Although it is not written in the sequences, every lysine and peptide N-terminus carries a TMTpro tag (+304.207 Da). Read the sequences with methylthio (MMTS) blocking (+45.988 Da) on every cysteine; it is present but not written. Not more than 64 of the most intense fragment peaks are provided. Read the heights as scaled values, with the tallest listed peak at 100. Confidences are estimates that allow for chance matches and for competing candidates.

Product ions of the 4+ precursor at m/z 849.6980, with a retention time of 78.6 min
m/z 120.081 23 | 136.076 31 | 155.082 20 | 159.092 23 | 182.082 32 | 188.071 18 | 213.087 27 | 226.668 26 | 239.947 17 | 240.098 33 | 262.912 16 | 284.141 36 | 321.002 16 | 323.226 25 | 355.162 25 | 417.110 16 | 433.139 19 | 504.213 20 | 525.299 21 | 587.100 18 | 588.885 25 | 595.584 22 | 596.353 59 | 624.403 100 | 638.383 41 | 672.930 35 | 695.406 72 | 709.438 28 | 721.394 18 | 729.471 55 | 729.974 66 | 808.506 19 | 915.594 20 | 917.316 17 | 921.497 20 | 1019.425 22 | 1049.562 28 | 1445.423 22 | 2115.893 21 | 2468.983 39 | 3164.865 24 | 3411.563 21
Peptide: GYLGPEQLPDCLKGCDVVVIPAGVPR (90%)
Modified residues: only the fixed ones
Chemical formula: C138[13C]14H249N33[15N]4O41S4
Precursor error: -4.2 ppm
Explained intensity: 28%
Bond coverage: 8 of 25
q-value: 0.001
From protein: Malate dehydrogenase, mitochondrial (MDH2, P40926)
Protein's organism: Homo sapiens
Precursor neutral mass: 3394.763 Da
Peak labels: 695.406: b(4) | 596.353: y(6) | 638.383: b(3) | 136.076: immonium Y | 1049.562: b(7) | 709.438: y(7) | 355.162: internal PEQ | 525.299: b(2) | 921.497: b(6) | 808.506: y(8)

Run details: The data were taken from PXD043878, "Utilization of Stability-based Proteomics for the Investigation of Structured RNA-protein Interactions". The analysed material came from Homo sapiens. Recorded for this sample: strain: LNCaP; material: nuclear lysate. Proteins were cut into peptides with trypsin. Mass spectrometer Orbitrap Exploris 480, fragmentation HCD.